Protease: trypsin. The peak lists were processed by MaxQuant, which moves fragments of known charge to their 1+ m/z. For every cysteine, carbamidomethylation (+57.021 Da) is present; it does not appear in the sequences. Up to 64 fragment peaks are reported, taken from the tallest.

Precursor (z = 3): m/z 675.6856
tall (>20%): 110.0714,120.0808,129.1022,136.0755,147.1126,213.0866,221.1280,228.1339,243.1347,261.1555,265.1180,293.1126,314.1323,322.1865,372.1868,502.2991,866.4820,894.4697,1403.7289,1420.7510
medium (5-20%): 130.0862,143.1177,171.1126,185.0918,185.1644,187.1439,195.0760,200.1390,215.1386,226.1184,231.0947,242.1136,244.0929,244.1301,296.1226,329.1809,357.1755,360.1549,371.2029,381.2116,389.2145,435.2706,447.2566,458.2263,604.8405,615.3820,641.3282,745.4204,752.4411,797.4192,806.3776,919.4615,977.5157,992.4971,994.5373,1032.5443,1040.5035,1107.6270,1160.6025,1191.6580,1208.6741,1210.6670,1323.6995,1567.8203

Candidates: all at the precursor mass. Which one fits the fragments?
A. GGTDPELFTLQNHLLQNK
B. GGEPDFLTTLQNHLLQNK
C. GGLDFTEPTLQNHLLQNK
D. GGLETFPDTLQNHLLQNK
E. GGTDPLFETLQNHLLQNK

GGLETFPDTLQNHLLQNK, listed as D. The b and y ions that match come to 11 for A, 12 for B, 12 for C, 17 for D and 11 for E.

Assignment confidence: 99%
Peak annotations: 1420.7510 y12 | 120.0808 imm F | 213.0866 PD internal | 261.1555 y2 | 129.1022 y1-H2O | 228.1339 b3 | 314.1323 PDT internal | 1403.7289 y12-NH3 | 147.1126 y1 | 502.2991 y4 | 110.0714 imm H | 372.1868 y3-NH3 | 243.1347 LE internal | 866.4820 y7 | 389.2145 y3 | 296.1226 PDT-H2O internal | 329.1809 a4 | 1323.6995 y11 | 130.0862 y1-NH3 | 615.3820 y5 | 994.5373 y8 | 215.1386 TL internal | 143.1177 GL-CO internal | 752.4411 y6 | 185.0918 PD-CO internal | 1107.6270 y9 | 371.2029 y3-H2O | 977.5157 y8-NH3 | 604.8405 y10++ | 458.2263 b5 | 171.1126 GL internal | 1191.6580 y10-NH3 | 244.1301 y2-NH3 | 200.1390 a3 | 187.1439 TL-CO internal | 357.1755 b4 | 1567.8203 y13 | 360.1549 FPD internal | 1208.6741 y10